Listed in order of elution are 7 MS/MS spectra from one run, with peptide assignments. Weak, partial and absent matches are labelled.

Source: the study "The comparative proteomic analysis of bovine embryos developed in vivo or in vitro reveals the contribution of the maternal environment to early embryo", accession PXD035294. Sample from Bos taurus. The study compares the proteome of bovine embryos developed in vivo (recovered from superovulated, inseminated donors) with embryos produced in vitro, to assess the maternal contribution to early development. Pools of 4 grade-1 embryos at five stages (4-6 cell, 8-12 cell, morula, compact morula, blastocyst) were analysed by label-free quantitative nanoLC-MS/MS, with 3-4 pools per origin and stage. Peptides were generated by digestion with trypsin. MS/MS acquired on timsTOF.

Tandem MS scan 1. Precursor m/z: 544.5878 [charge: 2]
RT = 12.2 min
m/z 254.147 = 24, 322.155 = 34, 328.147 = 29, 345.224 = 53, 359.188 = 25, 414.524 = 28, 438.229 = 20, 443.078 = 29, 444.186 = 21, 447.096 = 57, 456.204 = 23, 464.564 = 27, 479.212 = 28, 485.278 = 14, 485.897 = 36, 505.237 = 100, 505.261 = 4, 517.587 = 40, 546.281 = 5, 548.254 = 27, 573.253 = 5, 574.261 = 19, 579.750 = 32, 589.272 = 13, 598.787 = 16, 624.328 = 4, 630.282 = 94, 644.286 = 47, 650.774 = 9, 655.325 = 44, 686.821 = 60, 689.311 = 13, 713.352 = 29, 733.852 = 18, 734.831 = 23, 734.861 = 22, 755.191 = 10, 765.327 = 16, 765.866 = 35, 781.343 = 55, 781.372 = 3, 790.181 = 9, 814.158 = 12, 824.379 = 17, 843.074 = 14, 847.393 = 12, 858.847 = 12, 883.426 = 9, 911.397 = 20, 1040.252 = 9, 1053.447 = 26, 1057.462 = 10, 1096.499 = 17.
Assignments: none
Leading candidate: no reliable match
Observed mass: 1087.161 Da

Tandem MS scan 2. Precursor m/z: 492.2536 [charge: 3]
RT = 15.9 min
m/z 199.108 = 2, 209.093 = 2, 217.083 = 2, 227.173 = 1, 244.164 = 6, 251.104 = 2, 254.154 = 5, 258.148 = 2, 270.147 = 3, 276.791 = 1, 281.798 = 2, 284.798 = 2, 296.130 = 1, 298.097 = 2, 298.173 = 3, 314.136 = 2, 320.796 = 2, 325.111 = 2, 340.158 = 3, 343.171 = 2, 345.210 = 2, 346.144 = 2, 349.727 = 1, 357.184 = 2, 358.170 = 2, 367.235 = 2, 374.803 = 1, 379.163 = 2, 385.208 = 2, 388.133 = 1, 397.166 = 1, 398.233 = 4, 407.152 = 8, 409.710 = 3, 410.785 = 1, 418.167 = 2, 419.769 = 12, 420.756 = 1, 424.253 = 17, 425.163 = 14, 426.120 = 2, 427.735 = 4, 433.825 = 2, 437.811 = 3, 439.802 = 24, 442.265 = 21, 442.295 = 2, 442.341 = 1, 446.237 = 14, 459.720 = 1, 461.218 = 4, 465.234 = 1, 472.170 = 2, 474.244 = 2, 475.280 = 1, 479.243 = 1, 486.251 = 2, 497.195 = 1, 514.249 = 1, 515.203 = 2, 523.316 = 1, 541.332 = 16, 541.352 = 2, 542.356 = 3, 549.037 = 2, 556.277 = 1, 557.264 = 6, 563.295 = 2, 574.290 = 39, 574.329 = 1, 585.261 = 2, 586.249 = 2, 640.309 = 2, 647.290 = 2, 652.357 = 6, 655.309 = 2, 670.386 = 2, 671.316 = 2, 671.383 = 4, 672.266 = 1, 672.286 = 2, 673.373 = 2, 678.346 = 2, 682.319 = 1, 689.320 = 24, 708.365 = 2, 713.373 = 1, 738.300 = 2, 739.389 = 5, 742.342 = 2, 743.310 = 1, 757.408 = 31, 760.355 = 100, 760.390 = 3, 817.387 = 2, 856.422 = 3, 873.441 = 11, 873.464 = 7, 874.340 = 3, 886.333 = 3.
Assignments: none
Leading candidate: none found
Observed mass: 1473.739 Da

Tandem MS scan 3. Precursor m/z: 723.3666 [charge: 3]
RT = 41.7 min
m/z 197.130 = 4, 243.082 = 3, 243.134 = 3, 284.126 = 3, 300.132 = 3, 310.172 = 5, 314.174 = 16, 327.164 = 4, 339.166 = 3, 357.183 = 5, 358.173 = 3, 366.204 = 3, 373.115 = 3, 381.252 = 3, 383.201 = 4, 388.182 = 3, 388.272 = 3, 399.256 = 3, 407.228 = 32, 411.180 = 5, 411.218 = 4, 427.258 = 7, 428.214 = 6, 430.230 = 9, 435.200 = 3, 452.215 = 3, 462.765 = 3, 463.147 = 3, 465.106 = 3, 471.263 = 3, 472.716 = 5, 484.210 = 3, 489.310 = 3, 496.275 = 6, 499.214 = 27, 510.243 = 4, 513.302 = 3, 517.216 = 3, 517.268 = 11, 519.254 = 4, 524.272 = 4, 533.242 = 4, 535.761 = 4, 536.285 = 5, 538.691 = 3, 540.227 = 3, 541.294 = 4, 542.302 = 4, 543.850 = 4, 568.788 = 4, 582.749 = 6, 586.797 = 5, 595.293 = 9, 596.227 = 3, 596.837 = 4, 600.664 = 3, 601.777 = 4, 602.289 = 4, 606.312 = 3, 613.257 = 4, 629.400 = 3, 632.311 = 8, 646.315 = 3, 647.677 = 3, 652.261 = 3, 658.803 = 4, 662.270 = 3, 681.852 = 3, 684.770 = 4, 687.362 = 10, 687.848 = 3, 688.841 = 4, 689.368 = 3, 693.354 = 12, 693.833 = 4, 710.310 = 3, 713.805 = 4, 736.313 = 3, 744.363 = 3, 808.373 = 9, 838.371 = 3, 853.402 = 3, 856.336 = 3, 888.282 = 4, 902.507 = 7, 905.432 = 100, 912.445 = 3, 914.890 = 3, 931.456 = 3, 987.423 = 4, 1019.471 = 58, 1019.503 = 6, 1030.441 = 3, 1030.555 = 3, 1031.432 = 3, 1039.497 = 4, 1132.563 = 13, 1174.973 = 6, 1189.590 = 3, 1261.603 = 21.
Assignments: none
Leading candidate: unknown
Observed mass: 2167.078 Da

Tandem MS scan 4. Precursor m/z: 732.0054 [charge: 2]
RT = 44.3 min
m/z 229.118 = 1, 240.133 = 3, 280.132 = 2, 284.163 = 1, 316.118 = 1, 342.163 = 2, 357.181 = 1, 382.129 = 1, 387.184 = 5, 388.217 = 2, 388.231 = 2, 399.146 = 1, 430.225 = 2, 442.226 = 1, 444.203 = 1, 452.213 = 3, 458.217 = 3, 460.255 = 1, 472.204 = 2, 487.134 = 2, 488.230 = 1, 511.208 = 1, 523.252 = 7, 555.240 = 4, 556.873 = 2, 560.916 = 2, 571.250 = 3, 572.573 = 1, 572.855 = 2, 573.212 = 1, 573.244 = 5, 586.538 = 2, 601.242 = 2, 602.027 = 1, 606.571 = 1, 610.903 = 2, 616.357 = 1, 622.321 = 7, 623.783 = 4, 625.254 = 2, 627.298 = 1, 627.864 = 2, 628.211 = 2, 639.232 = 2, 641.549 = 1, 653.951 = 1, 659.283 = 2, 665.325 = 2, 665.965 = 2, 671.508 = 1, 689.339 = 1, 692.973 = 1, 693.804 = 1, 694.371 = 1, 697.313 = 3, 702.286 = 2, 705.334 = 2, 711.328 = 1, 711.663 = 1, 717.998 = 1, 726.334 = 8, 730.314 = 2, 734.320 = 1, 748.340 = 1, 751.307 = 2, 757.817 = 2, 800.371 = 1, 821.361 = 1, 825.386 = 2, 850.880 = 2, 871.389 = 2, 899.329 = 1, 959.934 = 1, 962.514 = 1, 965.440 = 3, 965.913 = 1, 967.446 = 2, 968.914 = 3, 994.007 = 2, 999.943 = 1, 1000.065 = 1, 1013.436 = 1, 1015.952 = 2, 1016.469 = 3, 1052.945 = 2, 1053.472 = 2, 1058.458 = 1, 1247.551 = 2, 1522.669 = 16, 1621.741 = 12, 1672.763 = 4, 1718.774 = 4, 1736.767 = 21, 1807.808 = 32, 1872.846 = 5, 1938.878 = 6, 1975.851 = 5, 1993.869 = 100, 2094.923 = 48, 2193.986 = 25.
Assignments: none
Leading candidate: not identified
Observed mass: 1461.996 Da

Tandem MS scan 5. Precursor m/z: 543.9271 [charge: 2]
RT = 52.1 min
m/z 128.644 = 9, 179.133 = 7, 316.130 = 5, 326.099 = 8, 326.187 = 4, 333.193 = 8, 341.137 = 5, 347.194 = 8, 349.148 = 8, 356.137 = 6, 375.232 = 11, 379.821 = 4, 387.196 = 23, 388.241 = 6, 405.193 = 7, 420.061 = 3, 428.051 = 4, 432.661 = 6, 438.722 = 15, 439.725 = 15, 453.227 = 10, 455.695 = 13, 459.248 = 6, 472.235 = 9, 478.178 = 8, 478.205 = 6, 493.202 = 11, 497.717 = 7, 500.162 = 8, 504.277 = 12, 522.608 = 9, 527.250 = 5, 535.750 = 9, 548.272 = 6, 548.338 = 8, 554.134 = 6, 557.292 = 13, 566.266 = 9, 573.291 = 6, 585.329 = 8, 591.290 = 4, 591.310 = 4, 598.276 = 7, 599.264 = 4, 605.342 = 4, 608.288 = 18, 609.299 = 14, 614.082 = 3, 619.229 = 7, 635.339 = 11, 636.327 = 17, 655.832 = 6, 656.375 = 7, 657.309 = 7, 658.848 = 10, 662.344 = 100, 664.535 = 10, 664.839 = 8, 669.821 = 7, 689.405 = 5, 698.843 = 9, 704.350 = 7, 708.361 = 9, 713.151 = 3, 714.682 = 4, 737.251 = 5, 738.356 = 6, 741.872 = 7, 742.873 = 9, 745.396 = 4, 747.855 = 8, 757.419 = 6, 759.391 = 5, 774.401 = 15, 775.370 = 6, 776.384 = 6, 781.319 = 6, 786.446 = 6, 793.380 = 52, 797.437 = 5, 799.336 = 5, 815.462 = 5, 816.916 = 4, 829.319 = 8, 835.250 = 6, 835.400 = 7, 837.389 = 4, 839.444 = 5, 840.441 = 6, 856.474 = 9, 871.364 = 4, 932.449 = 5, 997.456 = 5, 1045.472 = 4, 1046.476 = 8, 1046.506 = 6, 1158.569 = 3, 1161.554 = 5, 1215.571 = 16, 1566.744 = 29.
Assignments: none
Leading candidate: none found
Observed mass: 1085.840 Da

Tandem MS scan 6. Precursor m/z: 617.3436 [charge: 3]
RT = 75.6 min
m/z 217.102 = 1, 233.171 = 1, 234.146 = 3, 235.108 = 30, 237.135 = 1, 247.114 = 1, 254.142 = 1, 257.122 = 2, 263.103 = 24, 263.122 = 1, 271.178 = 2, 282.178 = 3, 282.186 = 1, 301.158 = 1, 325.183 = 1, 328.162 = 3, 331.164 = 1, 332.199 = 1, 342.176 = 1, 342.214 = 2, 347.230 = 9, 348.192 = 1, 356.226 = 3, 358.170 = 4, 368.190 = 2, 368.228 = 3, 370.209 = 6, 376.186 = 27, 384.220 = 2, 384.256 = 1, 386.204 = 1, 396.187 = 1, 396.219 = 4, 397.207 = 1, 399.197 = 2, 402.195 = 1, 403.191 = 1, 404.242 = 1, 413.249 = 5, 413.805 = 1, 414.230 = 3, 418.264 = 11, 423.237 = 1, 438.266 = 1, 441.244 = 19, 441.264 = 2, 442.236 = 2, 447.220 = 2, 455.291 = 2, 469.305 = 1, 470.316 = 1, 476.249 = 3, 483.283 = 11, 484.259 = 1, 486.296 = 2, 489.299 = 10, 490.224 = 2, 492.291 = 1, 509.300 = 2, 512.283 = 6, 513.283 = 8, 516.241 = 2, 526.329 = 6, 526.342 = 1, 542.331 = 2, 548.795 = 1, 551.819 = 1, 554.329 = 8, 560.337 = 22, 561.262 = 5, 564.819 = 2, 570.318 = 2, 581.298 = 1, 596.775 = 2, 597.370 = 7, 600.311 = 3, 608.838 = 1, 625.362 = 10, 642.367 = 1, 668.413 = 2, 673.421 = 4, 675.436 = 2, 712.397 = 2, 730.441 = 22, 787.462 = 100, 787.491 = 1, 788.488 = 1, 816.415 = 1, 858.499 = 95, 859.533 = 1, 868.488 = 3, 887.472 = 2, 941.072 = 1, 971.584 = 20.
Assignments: none
Leading candidate: unassigned
Observed mass: 1849.009 Da
Several fragments fit a peptide of similar m/z: DFLAGGIAAAISK, charge 2, m/z 617.34; its peaks: y2 234.146, b2 263.103, y3 347.230, b3 376.186, y4 418.264, y5 489.299, y6 560.337, y7 673.421, y8 730.441, y9 787.462, y10 858.499, y11 971.584

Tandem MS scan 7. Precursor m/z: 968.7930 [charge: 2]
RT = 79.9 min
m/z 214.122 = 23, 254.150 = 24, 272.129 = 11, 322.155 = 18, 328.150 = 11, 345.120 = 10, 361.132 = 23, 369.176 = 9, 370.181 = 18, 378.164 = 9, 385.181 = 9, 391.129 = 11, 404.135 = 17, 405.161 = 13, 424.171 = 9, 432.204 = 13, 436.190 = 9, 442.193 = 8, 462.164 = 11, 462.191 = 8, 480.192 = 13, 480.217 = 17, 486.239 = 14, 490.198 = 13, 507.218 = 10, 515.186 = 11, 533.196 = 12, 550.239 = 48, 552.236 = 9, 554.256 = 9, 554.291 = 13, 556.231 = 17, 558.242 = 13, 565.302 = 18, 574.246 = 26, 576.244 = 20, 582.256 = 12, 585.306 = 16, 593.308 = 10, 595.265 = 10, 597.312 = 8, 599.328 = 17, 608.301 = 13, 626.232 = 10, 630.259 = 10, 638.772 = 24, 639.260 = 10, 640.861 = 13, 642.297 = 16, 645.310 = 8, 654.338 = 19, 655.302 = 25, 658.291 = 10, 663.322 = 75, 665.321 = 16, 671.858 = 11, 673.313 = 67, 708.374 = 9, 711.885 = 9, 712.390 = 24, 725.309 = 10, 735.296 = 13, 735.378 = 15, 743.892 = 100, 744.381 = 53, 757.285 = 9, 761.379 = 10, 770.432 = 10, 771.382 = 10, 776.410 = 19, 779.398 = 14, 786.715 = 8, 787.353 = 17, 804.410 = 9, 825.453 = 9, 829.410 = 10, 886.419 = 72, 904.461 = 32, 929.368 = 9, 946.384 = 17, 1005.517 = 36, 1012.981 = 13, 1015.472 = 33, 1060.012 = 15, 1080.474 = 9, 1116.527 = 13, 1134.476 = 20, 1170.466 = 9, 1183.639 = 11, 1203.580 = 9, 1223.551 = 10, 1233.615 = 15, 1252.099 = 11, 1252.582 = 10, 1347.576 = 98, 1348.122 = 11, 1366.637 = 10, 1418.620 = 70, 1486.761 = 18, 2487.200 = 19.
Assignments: none
Leading candidate: no peptide assigned
Observed mass: 1935.571 Da